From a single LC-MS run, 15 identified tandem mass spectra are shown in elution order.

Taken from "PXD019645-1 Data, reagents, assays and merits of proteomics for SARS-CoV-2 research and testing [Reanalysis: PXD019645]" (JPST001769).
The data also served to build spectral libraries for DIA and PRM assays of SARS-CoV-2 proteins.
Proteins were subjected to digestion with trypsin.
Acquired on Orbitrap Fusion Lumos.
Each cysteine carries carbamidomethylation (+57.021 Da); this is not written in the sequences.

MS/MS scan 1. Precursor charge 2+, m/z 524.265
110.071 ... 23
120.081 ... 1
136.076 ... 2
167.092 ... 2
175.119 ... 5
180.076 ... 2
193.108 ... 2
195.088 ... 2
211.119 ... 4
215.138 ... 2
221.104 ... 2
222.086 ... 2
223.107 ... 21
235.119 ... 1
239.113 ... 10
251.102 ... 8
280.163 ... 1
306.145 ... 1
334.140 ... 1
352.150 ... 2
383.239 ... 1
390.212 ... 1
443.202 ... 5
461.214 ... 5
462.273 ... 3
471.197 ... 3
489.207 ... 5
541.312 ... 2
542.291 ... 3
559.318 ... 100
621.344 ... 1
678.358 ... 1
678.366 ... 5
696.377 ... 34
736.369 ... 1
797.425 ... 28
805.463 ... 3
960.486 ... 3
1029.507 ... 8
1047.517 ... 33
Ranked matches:
#1 SYTHPSSLR - very high, 99%
Modifications: none; Monoisotopic mass: 1046.5145 Da; Share of listed intensity explained: 89%; Observed mass: 1046.515 Da
Matched peaks:
110.071: immonium H
136.076: immonium Y
175.119: y1
211.119: internal TH-CO
221.104: internal TH-H2O
223.107: a2
235.119: internal HP
239.113: internal TH
251.102: b2
280.163: y5++
334.140: b3-H2O
352.150: b3
390.212: y7-H2O++
461.214: a4
471.197: b4-H2O
489.207: b4
541.312: y5-H2O
542.291: y5-NH3
559.318: y5
678.366: y6-H2O
696.377: y6
797.425: y7
960.486: y8
1047.517: parent

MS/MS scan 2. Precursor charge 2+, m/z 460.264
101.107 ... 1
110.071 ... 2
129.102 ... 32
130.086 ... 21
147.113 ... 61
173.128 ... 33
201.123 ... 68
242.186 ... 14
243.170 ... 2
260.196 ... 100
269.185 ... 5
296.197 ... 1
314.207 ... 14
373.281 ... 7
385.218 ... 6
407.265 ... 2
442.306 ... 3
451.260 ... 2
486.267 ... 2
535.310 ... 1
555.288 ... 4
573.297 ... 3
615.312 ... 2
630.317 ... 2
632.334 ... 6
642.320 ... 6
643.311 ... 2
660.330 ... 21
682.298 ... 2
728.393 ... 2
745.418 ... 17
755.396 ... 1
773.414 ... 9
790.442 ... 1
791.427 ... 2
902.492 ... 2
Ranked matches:
#1 RLDTSSLK - very high, 99%
Modifications: none; Monoisotopic mass: 918.5134 Da; Share of listed intensity explained: 89%; Observed mass: 918.513 Da
Matched peaks:
101.107: immonium K
129.102: y1-H2O
130.086: y1-NH3
147.113: y1
173.128: internal SL-CO
201.123: internal SL
242.186: y2-H2O
243.170: y2-NH3
260.196: y2
385.218: b3
451.260: parent-H2O++
486.267: b4
535.310: y5
555.288: b5-H2O
573.297: b5
632.334: a6
642.320: b6-H2O
660.330: b6
745.418: a7
773.414: b7

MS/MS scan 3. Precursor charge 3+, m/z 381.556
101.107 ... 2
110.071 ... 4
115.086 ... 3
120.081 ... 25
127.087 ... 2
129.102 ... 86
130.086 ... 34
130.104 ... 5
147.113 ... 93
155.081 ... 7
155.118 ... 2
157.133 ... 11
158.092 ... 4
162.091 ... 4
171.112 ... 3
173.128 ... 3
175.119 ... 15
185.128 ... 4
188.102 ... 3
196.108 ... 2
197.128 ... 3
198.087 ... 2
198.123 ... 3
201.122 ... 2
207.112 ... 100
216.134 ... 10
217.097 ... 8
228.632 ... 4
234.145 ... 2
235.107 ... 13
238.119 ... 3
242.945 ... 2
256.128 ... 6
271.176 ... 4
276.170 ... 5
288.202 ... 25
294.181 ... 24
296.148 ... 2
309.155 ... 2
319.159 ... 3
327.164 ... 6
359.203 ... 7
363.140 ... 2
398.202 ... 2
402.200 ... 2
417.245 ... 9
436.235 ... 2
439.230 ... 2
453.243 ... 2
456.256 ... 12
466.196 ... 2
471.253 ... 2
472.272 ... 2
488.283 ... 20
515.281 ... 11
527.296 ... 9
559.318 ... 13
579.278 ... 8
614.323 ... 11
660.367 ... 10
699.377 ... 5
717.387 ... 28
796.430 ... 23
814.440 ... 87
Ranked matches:
#1 LSKPGTAAELR - very high, 99%
Modifications: none; Monoisotopic mass: 1141.6455 Da; Share of listed intensity explained: 34%; Observed mass: 1141.646 Da
Matched peaks:
101.107: immonium K
158.092: y1-NH3
173.128: a2
175.119: y1
201.122: b2
238.119: internal PGT-H2O
256.128: internal PGT
271.176: y2-NH3
288.202: y2
327.164: internal PGTA
398.202: internal PGTAA
417.245: y3
471.253: y4-NH3
488.283: y4
515.281: y10++
559.318: y5
660.367: y6
699.377: y7-H2O
717.387: y7
796.430: y8-H2O
814.440: y8

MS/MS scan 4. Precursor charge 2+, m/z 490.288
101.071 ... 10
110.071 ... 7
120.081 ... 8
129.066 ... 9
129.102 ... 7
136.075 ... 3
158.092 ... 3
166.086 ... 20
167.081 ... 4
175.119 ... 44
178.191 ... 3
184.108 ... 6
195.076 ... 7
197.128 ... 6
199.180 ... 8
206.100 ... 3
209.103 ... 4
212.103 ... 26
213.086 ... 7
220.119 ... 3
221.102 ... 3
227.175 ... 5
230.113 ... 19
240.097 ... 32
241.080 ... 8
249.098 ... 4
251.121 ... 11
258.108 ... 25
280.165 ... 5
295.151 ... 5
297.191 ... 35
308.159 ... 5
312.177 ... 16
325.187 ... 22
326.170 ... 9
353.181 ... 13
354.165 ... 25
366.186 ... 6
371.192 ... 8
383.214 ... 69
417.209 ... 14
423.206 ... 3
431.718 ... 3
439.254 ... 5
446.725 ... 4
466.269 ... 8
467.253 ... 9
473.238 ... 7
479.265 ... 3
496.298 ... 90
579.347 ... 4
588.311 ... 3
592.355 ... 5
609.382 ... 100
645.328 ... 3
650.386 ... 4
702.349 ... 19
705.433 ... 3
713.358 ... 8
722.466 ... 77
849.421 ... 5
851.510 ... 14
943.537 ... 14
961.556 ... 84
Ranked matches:
#1 QEILLAHR - very high, 99%
Modifications: none; Monoisotopic mass: 978.5611 Da; Share of listed intensity explained: 62%; Observed mass: 978.561 Da
Matched peaks:
101.071: a1
110.071: immonium H
158.092: y1-NH3
175.119: y1
199.180: internal IL-CO
209.103: internal AH
227.175: internal IL
230.113: a2
240.097: b2-H2O
241.080: b2-NH3
258.108: b2
295.151: y2-NH3
312.177: y2
353.181: b3-H2O
354.165: b3-NH3
366.186: y3-NH3
371.192: b3
383.214: y3
466.269: b4-H2O
467.253: b4-NH3
496.298: y4
579.347: b5-H2O
592.355: y5-NH3
609.382: y5
650.386: b6-H2O
705.433: y6-NH3
722.466: y6
851.510: y7

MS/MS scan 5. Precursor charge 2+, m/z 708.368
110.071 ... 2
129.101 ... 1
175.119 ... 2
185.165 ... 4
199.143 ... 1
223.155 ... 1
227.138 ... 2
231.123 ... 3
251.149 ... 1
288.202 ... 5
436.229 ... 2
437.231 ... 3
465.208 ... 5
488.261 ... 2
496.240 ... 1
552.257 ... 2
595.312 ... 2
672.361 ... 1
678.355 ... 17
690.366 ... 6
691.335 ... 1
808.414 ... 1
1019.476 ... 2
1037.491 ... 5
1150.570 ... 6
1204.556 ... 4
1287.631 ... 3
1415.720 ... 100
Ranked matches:
#1 KHINDLYEDLR - high, 90%
Modifications: none; Monoisotopic mass: 1414.7205 Da; Share of listed intensity explained: 68%; Observed mass: 1414.721 Da
Matched peaks:
110.071: immonium H
175.119: y1
288.202: y2
808.414: y6
1019.476: y8-H2O
1037.491: y8
1150.570: y9
1287.631: y10
1415.720: parent

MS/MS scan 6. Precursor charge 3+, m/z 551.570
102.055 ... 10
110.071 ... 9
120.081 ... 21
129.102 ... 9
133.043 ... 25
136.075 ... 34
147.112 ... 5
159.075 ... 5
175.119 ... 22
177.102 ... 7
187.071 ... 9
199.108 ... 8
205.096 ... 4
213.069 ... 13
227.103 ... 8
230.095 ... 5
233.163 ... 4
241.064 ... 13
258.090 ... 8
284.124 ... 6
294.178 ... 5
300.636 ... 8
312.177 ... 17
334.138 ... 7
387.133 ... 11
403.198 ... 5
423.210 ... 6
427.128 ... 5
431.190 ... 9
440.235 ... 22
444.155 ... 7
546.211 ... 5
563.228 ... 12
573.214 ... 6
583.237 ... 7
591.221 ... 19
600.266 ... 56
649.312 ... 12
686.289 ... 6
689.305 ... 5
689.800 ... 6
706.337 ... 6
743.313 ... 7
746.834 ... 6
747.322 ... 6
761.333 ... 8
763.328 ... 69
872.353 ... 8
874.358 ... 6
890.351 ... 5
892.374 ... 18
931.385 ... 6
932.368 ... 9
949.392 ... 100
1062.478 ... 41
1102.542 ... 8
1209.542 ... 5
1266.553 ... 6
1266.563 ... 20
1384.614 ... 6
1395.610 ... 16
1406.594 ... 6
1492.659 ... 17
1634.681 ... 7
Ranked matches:
#1 CPEGFLGEYCQHR - very high, 99%
Modifications: only the fixed ones; Monoisotopic mass: 1651.6871 Da; Share of listed intensity explained: 85%; Observed mass: 1651.688 Da
Matched peaks:
102.055: immonium E
110.071: immonium H
120.081: immonium F
133.043: a1
136.075: immonium Y
159.075: internal EG-CO
175.119: y1
177.102: internal GF-CO
187.071: internal EG
199.108: internal PE-CO
205.096: internal GF
227.103: internal PE
230.095: a2
258.090: b2
284.124: internal PEG
300.636: y4++
312.177: y2
334.138: internal EGF
387.133: b3
423.210: y3-NH3
431.190: internal PEGF
440.235: y3
444.155: b4
563.228: a5
573.214: b5-H2O
583.237: y4-NH3
591.221: b5
600.266: y4
686.289: b6-H2O
689.305: y11-H2O++
689.800: y11-NH3++
743.313: b7-H2O
746.834: y12++
761.333: b7
763.328: y5
872.353: b8-H2O
874.358: y6-H2O
892.374: y6
931.385: y7-H2O
932.368: y7-NH3
949.392: y7
1062.478: y8
1209.542: y9
1266.563: y10
1395.610: y11
1492.659: y12

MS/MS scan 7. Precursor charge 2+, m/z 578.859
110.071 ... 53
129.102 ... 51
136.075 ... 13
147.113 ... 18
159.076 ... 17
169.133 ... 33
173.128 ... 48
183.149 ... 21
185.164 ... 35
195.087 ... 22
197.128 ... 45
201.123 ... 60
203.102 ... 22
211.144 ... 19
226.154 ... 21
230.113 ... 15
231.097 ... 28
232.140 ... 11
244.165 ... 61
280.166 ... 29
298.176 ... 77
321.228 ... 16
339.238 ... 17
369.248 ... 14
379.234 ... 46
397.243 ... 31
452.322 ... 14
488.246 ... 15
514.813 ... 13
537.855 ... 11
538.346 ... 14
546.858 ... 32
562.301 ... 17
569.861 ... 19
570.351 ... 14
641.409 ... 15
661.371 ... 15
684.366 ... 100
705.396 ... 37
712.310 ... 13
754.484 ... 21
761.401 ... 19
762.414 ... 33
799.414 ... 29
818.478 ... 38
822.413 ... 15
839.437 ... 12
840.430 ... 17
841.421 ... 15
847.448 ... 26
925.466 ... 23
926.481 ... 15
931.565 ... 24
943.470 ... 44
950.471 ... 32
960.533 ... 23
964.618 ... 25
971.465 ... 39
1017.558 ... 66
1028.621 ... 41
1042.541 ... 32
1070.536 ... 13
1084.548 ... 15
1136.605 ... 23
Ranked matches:
#1 KPIIGILM[Oxidation]QK - very high, 99%
Modifications: oxidation on M8; Monoisotopic mass: 1155.7050 Da; Share of listed intensity explained: 22%; Observed mass: 1155.703 Da
Matched peaks:
129.102: y1-H2O
147.113: y1
226.154: b2
321.228: b3-H2O
339.238: b3
452.322: b4
514.813: y9++
546.858: parent-CH4SO++
569.861: parent-H2O++
570.351: parent-NH3++
705.396: y6
754.484: y7-CH4SO
818.478: y7
931.565: y8
964.618: y9-CH4SO
1028.621: y9

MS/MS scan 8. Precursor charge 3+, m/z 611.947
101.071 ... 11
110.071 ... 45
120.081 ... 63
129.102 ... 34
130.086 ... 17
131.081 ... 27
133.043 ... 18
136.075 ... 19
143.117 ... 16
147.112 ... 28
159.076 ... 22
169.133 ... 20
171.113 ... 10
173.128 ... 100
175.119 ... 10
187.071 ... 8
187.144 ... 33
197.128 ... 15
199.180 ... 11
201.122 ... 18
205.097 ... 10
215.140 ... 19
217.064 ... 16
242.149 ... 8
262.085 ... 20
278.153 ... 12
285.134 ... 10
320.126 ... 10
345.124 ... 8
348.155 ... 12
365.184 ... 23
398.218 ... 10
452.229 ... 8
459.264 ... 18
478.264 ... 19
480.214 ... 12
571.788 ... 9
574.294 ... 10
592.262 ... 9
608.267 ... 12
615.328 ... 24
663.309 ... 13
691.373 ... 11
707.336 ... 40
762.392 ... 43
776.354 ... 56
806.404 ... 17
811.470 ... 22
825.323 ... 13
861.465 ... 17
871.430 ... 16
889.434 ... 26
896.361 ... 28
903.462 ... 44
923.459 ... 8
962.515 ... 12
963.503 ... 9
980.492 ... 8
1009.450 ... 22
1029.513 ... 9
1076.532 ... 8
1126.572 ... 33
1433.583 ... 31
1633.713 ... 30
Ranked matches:
#1 SLSLCSCHISDDGINR - high, 90%
Modifications: only the fixed ones; Monoisotopic mass: 1832.8145 Da; Share of listed intensity explained: 30%; Observed mass: 1832.819 Da
Matched peaks:
110.071: immonium H
133.043: immonium C(cam)
173.128: a2
175.119: y1
201.122: b2
459.264: y4
574.294: y5
776.354: y7
871.430: y8-H2O
889.434: y8
1009.450: y9-NH3
1433.583: y12
1633.713: y14

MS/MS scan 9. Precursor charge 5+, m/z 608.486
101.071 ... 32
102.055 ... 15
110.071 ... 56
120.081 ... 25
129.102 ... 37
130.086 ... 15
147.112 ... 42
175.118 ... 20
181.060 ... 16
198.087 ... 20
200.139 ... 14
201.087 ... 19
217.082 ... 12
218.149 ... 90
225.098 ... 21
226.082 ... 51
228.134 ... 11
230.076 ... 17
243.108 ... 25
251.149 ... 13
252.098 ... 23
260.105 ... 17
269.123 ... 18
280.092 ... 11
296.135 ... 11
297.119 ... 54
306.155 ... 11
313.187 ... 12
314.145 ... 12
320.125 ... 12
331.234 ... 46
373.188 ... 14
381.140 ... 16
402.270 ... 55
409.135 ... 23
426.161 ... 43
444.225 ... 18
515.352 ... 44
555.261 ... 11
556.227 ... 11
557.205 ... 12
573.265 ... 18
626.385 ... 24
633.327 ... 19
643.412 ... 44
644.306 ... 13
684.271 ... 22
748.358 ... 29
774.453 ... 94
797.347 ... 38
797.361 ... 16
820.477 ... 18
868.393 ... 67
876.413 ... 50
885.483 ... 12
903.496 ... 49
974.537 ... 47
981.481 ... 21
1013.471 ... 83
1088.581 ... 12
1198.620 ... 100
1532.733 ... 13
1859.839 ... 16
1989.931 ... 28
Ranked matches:
#1 INDNSEAPAHLQTDFQMLHQDESNKR - high, 90%
Modifications: none; Monoisotopic mass: 3037.3948 Da; Share of listed intensity explained: 25%; Observed mass: 3037.394 Da
Matched peaks:
101.071: immonium Q
102.055: immonium E
110.071: immonium H
120.081: immonium F
175.118: y1
200.139: a2
228.134: b2
306.155: internal PAH
373.188: internal QML
555.261: y9-NH3++
573.265: b11-NH3++
633.327: y5
748.358: y6
876.413: y7
1013.471: y8
1532.733: y12
1859.839: y15-NH3
1989.931: y16
Likely co-fragmented peptide: QNAEMQLAIAK [z=2] - y1 147.112, y2 218.149, b2 243.108, b3 314.145, y3 331.234, y4 402.270, y5 515.352, y6 643.412, y7 774.453, y8 903.496, y9 974.537

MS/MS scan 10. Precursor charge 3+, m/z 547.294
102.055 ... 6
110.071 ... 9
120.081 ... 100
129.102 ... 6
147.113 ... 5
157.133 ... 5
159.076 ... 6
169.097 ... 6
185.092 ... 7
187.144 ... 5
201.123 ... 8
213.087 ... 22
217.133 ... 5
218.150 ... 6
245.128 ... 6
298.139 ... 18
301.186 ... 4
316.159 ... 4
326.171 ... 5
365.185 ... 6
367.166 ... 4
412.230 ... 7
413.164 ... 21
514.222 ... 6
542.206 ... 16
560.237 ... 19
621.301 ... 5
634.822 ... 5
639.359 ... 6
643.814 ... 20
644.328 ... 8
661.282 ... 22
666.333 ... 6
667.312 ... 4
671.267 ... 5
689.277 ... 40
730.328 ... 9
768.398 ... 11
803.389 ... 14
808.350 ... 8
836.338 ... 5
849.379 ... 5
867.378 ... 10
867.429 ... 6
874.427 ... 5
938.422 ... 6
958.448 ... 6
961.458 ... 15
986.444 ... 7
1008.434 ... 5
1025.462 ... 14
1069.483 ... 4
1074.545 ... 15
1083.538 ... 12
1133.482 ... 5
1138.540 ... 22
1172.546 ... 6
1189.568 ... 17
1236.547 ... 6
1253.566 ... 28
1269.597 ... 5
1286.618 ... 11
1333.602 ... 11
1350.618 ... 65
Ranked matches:
#1 TGTIALSEVENIHQK - high, 90%
Modifications: none; Monoisotopic mass: 1638.8577 Da; Share of listed intensity explained: 9%; Observed mass: 1638.860 Da
Matched peaks:
102.055: immonium E
110.071: immonium H
129.102: y1-H2O
147.113: y1
159.076: b2
412.230: y3
639.359: y5
768.398: y6
1083.538: y9

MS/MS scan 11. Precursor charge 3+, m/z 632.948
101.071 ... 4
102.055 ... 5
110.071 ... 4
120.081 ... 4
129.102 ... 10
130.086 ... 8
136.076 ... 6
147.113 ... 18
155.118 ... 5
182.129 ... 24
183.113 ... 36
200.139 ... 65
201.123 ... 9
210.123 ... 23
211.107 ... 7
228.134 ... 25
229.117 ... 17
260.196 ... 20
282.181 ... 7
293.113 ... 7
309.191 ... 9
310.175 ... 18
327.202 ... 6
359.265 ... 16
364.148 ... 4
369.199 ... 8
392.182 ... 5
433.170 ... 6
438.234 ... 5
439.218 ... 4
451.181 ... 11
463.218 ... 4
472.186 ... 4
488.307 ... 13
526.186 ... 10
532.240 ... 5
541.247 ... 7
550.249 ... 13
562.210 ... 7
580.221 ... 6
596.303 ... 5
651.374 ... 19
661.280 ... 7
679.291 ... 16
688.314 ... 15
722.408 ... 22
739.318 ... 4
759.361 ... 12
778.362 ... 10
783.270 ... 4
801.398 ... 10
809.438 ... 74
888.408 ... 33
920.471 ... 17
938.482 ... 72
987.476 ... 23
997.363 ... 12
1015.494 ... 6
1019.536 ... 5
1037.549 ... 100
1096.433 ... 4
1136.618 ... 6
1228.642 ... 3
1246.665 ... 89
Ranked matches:
#1 HDGSEPCVDVLFGDGHR - high, 90%
Modifications: only the fixed ones; Monoisotopic mass: 1895.8221 Da; Share of listed intensity explained: 9%; Observed mass: 1895.822 Da
Matched peaks:
102.055: immonium E
110.071: immonium H
120.081: immonium F
369.199: y3
526.186: b5
541.247: y5
688.314: y6
783.270: b7
801.398: y7
997.363: b9
1015.494: y9
1096.433: b10

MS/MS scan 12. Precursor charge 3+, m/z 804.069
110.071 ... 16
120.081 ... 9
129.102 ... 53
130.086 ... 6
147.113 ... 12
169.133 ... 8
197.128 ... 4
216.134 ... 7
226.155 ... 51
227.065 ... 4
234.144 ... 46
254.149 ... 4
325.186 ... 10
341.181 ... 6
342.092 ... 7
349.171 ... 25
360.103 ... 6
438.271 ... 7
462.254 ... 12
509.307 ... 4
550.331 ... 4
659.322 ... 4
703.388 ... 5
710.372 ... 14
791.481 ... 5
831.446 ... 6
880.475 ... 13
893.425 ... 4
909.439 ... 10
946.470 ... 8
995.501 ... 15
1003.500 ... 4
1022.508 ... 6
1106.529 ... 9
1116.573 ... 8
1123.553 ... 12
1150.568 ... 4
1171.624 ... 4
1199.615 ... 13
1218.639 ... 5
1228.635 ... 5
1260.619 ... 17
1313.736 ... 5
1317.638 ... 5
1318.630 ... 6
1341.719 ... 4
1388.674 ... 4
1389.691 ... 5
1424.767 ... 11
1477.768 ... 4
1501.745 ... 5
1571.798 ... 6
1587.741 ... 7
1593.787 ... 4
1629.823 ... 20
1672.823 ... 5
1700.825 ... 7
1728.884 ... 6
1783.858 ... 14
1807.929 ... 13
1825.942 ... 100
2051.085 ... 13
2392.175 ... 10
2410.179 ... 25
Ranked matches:
#1 EDDPKPVGALAGHQDGITFIDSK - very high, 99%
Modifications: none; Monoisotopic mass: 2409.1812 Da; Share of listed intensity explained: 84%; Observed mass: 2409.185 Da
Matched peaks:
110.071: immonium H
120.081: immonium F
129.102: y1-H2O
130.086: y1-NH3
147.113: y1
169.133: internal PV-CO
197.128: internal PV
216.134: y2-H2O
226.155: internal PK
227.065: b2-H2O
234.144: y2
254.149: internal PVG
325.186: internal PVGA
341.181: internal DPK
342.092: b3-H2O
349.171: y3
360.103: b3
438.271: internal PVGAL
462.254: y4
509.307: internal PVGALA
550.331: internal PKPVGA
659.322: y12++
710.372: y6
880.475: y8
909.439: b9
995.501: y9
1022.508: b10
1106.529: y10-NH3
1123.553: y10
1150.568: b12
1260.619: y11
1317.638: y12
1318.630: y12 isotope
1388.674: y13
1501.745: y14
1587.741: b16
1629.823: y16
1672.823: a17
1700.825: b17
1728.884: y17
1783.858: b18-H2O
1807.929: y18-H2O
1825.942: y18
2051.085: y20
2410.179: parent

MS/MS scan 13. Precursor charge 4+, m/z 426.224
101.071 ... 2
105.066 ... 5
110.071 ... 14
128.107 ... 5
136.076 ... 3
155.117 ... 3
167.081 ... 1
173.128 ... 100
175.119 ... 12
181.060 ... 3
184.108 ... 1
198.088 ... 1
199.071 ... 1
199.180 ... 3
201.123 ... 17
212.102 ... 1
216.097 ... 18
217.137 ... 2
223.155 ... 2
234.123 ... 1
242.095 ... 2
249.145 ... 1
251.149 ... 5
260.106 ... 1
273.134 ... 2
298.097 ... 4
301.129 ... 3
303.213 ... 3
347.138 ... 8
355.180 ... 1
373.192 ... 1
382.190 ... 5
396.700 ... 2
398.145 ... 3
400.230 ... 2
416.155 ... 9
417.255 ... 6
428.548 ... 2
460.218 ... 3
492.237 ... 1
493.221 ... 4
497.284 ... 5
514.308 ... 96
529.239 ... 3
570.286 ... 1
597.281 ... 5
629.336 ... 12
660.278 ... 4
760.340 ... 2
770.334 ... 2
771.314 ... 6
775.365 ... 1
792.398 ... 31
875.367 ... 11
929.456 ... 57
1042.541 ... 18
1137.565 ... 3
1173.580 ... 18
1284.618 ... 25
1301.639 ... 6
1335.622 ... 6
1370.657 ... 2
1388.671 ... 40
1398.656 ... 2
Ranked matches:
#1 SLLSQMLHYDPNKR - very high, 99%
Modifications: none; Monoisotopic mass: 1700.8668 Da; Share of listed intensity explained: 87%; Observed mass: 1700.867 Da
Matched peaks:
101.071: immonium Q
110.071: immonium H
136.076: immonium Y
173.128: a2
175.119: y1
184.108: internal PN-CO
198.088: internal SQ-H2O
201.123: b2
212.102: internal PN
216.097: internal SQ
223.155: internal LH-CO
249.145: y4-NH3++
251.149: internal LH
260.106: internal QM
273.134: internal HY-CO
301.129: internal HY
303.213: y2
347.138: internal SQM
373.192: internal QML
382.190: internal MLH
396.700: y6++
400.230: y3-NH3
416.155: internal HYD
417.255: y3
460.218: internal LSQM
497.284: y4-NH3
514.308: y4
529.239: internal LHYD
629.336: y5
775.365: y6-NH3
792.398: y6
929.456: y7
1042.541: y8
1173.580: y9
1284.618: y10-NH3
1301.639: y10
1370.657: y11-H2O
1388.671: y11

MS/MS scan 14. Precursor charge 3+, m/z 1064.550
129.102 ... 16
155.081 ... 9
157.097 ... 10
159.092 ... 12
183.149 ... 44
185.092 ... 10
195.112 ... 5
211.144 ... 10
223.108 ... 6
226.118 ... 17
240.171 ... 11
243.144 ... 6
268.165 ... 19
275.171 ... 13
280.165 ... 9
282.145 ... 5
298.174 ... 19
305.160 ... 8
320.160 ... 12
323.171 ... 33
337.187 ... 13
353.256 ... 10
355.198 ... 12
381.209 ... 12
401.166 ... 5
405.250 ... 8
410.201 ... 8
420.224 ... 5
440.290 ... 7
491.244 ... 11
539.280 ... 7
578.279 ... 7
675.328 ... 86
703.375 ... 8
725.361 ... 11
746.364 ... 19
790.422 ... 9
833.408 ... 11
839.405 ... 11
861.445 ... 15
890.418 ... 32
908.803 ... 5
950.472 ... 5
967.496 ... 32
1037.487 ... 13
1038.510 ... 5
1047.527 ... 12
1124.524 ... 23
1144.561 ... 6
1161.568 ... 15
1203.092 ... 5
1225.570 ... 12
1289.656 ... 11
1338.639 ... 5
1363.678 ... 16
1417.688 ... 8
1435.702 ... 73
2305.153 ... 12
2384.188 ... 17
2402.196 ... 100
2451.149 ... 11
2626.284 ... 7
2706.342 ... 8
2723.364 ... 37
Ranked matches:
#1 LGPISPPQPPSVSAWNKPLTSFGSAPSSEGAK - high, 85%
Modifications: none; Monoisotopic mass: 3190.6299 Da; Share of listed intensity explained: 71%; Observed mass: 3190.628 Da
Matched peaks:
129.102: y1-H2O
155.081: internal GP
157.097: internal SP-CO
159.092: immonium W
183.149: internal PI-CO
185.092: internal SP
195.112: internal PP
211.144: internal PI
226.118: internal PQ
240.171: a3
243.144: internal NK
268.165: b3
275.171: y3
280.165: internal PIS-H2O
282.145: internal SPP
298.174: internal PIS
323.171: internal PPQ
355.198: internal GPIS
401.166: internal PSSE
410.201: internal SPPQ
420.224: internal PPQP
491.244: y5
539.280: internal PPSVSA
578.279: y6
675.328: y7
746.364: y8
833.408: y9
890.418: y10
1037.487: y11
1124.524: y12
1144.561: y23-NH3++
1225.570: y13
1338.639: y14
1417.688: y15-H2O
1435.702: y15
2305.153: y23
2384.188: y24-H2O
2402.196: y24
2706.342: y27-H2O

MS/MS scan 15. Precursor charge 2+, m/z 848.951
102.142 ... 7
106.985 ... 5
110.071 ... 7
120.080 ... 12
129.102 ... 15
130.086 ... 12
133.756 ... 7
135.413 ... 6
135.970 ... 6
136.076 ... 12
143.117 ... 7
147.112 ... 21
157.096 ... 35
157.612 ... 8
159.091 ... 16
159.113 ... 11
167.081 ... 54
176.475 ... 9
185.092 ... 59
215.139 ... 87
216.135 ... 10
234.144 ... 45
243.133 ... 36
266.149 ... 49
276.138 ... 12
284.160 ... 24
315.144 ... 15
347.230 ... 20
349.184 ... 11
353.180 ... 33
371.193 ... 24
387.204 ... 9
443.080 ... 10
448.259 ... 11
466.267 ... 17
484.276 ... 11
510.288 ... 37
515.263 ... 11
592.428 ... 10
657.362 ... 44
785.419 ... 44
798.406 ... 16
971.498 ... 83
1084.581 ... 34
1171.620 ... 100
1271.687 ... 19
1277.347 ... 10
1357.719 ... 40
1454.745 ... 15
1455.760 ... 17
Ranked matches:
#1 IEPSVSLWQFYLSK - very high, 99%
Modifications: none; Monoisotopic mass: 1695.8872 Da; Share of listed intensity explained: 82%; Observed mass: 1695.887 Da
Matched peaks:
120.080: immonium F
129.102: y1-H2O
130.086: y1-NH3
136.076: immonium Y
147.112: y1
157.096: internal PS-CO
159.091: immonium W
167.081: internal PS-H2O
185.092: internal PS
215.139: a2
216.135: y2-H2O
234.144: y2
243.133: b2
266.149: internal PSV-H2O
284.160: internal PSV
315.144: internal WQ
347.230: y3
371.193: internal PSVS
387.204: internal SLW
484.276: internal PSVSL
510.288: y4
515.263: internal SLWQ
657.362: y5
785.419: y6
971.498: y7
1084.581: y8
1171.620: y9
1357.719: y11
1454.745: y12
1455.760: y12 isotope